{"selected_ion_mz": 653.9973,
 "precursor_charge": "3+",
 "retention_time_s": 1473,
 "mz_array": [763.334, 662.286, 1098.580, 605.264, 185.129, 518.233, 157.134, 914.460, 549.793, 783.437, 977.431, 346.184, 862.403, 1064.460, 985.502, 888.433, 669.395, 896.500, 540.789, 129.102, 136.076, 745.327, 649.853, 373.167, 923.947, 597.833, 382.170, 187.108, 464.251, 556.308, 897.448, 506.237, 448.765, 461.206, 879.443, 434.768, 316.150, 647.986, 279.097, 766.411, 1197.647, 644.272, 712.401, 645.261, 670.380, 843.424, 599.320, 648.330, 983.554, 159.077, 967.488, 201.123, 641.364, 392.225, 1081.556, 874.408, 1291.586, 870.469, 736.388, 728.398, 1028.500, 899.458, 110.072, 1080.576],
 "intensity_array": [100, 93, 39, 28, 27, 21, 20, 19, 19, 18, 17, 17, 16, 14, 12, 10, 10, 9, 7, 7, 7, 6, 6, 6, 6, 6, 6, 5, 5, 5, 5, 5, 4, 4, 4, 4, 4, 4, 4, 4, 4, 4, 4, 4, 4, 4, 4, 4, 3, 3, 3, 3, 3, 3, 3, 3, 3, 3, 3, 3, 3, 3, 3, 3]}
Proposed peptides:
- IAADKGINLSDVTGSGDNGR: 0.99
Chemical formula: C79H134N26O32 | Monoisotopic mass: 1958.9657 Da | Mass error: +2.2 ppm | Matched intensity: 79% | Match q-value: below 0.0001 | Protein match: Dihydrolipoamide acetyltransferase component of pyruvate dehydrogenase complex (Celly_2072, F0REB8) | Species: Cellulophaga lytica
Fragment ions: 157.134 a2; 159.077 internal-TG; 185.129 b2; 201.123 internal-LS; 316.150 internal-LSD; 346.184 y3; 373.167 y8-H2O++; 382.170 y8++; 392.225 b8++; 448.765 b9++; 461.206 y4; 518.233 y5; 540.789 b11-H2O++; 549.793 b11++; 556.308 b6; 605.264 y6; 644.272 y7-H2O; 645.261 y7-NH3; 649.853 b13++; 662.286 y7; 669.395 b7; 745.327 y8-H2O; 763.334 y8; 766.411 b8-NH3; 783.437 b8; 862.403 y9; 888.433 y18++; 923.947 y19++; 977.431 y10; 983.554 b10; 1064.460 y11; 1080.576 b11-H2O; 1081.556 b11-NH3; 1098.580 b11; 1197.647 b12; 1291.586 y13

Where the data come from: Organisms in this study: Cellulophaga lytica and Pseudosulfitobacter pseudonitzschiae. Digestion of the proteins employed trypsin. The instrument was Orbitrap Exploris 480, and the fragmentation method was HCD.